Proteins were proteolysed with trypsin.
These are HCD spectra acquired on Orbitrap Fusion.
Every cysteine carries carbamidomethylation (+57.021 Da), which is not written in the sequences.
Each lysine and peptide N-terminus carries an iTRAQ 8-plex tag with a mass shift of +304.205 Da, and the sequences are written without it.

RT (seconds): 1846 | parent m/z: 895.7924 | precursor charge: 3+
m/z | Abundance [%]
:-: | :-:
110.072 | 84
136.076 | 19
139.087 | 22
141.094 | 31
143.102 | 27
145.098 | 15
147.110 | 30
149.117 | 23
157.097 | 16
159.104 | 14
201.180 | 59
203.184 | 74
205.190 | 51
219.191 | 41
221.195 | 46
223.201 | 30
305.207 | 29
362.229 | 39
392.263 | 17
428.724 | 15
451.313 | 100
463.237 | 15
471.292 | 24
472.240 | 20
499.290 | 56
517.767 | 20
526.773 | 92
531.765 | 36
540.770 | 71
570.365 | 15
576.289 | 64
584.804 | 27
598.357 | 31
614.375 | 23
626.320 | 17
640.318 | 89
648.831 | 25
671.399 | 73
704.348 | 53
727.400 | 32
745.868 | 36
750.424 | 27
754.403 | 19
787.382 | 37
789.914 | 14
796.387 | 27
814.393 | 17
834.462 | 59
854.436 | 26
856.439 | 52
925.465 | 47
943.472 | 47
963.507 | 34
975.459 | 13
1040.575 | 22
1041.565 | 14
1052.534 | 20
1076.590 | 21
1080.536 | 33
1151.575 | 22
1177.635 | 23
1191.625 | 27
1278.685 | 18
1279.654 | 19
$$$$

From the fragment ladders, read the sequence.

The precursor at m/z 895.7924 with charge 3+ has a neutral mass of 2684.355 Da.

y series (read from the C-terminus; start 19.018, water plus a proton):
y1 451.313: +432.295 = K(+304.21)
y2 614.375: +163.062 = Y
y3 671.399: +57.024 = G
y4 834.462: +163.063 = Y
y5 963.507: +129.045 = E
y6 1076.590: +113.083 = L/I
y7 1177.635: +101.045 = T
y8 1278.685: +101.050 = T
From the last y ion up to MH+: 1406.68 = unidentified residues

b series read N-terminus first; origin at a proton (1.007):
b1 362.229: +361.222 = G with the terminal +304.21
b2 499.290: +137.061 = H
b3 598.357: +99.067 = V
b4 727.400: +129.043 = E
b5 856.439: +129.039 = E
b6 943.472: +87.033 = S
b7 1080.536: +137.064 = H
b8 1151.575: +71.039 = A

Between the cleavages of b 1151.575 and y 1278.685, by the precursor mass: 256.11 = possibly Q + Q

Putting the steps together: GHVEESHA<256.11>TTLEYGYK. This is not a full sequence. Any L could be I.

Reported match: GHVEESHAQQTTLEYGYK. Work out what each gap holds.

- QQ: calculated 256.117, observed 256.11
The peptide's calculated mass is 2684.366 Da.

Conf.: high
Fragment annotation: 110.072 = Imm-H, 136.076 = Imm-Y, 362.229 = b1, 428.724 = b5²⁺, 451.313 = y1, 463.237 = b6-H2O²⁺, 471.292 = a2, 472.240 = b6²⁺, 499.290 = b2, 531.765 = b7-H2O²⁺, 540.770 = b7²⁺, 570.365 = a3, 576.289 = b8²⁺, 598.357 = b3, 614.375 = y2, 640.318 = b9²⁺, 671.399 = y3, 704.348 = b10²⁺, 727.400 = b4, 745.868 = b11-H2O²⁺, 796.387 = b12-H2O²⁺, 834.462 = y4, 856.439 = b5, 925.465 = b6-H2O, 943.472 = b6, 963.507 = y5, 1052.534 = a7, 1076.590 = y6, 1080.536 = b7, 1151.575 = b8, 1177.635 = y7, 1278.685 = y8